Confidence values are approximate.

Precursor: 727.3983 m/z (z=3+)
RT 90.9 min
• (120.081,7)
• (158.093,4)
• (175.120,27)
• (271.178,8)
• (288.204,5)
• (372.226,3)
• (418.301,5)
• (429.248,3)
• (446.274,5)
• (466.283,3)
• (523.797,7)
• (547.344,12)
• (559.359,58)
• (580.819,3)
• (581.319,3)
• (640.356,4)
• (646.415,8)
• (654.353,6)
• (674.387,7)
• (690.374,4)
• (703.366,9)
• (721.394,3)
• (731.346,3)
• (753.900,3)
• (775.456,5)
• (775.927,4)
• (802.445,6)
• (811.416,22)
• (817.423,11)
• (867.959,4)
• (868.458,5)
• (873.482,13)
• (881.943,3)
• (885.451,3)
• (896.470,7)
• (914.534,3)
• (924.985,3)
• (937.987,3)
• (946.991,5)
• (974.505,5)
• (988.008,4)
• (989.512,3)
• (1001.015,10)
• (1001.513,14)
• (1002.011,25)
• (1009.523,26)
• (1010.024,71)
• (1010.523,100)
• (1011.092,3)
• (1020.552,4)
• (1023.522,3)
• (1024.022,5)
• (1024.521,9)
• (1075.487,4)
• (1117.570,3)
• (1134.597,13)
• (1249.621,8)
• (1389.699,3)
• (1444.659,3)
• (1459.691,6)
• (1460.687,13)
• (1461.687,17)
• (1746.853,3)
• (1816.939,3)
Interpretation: (+304.21)-LEVERDNFAQDLGTLR
Confidence in the match: very high, 99%
Calculated monoisotopic mass: 2179.1558 Da
Error: +7.9 ppm
Matched intensity: 46%
Bonds covered: 15 of 15
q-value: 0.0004
Protein: Glial fibrillary acidic protein (Gfap, P03995)
Residues: 134-149
Peak labels:
120.081 immonium F
158.093 y1-NH3
175.120 y1
271.178 y2-NH3
288.204 y2
372.226 y3-NH3
418.301 b1
429.248 y4-NH3
446.274 y4
466.283 b5++
523.797 b6++
547.344 b2
559.359 y5
580.819 b7++
581.319 b7++ M+1
646.415 b3
654.353 b8++
674.387 y6
703.366 y12++
721.394 precursor-H2O+++
753.900 b10++
775.456 b4
802.445 y7
811.416 b11++
817.423 y14++
867.959 b12++
868.458 b12++ M+1
873.482 y8
881.943 y15++
896.470 b13++
914.534 b5-NH3
937.987 b14-H2O++
946.991 b14++
1020.552 y9
1117.570 y10-NH3
1134.597 y10
1249.621 y11

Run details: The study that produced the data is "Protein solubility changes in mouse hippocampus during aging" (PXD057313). The analysed material came from Mus musculus. Sample details: run type: fraction series; material: hippocampus; fraction: 34. The proteins had been digested by trypsin. The mass spectrometer used was Orbitrap Exploris 480, with HCD as the fragmentation method.